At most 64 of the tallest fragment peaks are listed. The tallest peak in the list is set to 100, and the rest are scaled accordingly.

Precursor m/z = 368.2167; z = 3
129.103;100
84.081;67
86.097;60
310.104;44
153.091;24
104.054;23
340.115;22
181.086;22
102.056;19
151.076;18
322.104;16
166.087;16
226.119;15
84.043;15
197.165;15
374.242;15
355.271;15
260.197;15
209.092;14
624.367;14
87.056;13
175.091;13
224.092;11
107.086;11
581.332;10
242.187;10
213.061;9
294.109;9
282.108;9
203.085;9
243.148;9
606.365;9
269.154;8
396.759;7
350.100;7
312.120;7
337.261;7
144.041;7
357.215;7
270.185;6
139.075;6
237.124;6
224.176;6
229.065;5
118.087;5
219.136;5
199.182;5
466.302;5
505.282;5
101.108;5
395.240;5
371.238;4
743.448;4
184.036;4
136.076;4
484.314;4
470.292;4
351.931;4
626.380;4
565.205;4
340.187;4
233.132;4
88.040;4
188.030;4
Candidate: KLLENMNKL
Estimated probability: 0.99
Modified residues: none
Elemental formula: C48H87N13O14S
Calculated mass: 1101.6216 Da
Mass error: +6.0 ppm
Intensity explained: 36%
Cleavages seen: 6 of 8
Source protein: Biogenesis of lysosome-related organelles complex 1 subunit 2 (BLOC1S2, Q6QNY1)
Organism: Homo sapiens
Precursor neutral mass: 1101.628 Da
Residues the ladder does not order: K1-L2, K8-L9
Peak identities: 84.04 -> E-H2O immonium; 84.08 -> K-NH3 immonium; 86.10 -> L/I immonium; 87.06 -> N immonium; 101.11 -> a1; 102.06 -> E immonium; 104.05 -> M immonium; 224.18 -> b2-H2O; 242.19 -> b2; 260.20 -> y2; 337.26 -> b3-H2O; 355.27 -> b3; 357.22 -> y3-NH3; 374.24 -> y3; 466.30 -> b4-H2O; 484.31 -> b4; 505.28 -> y4; 581.33 -> b5-NH3

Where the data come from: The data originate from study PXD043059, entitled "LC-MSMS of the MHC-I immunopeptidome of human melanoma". Derived from Homo sapiens. The sample: extract: MHC class I immunoprecipitated peptides. Proteolytic digestion was not part of the sample preparation. Analysis was carried out on orbitrap.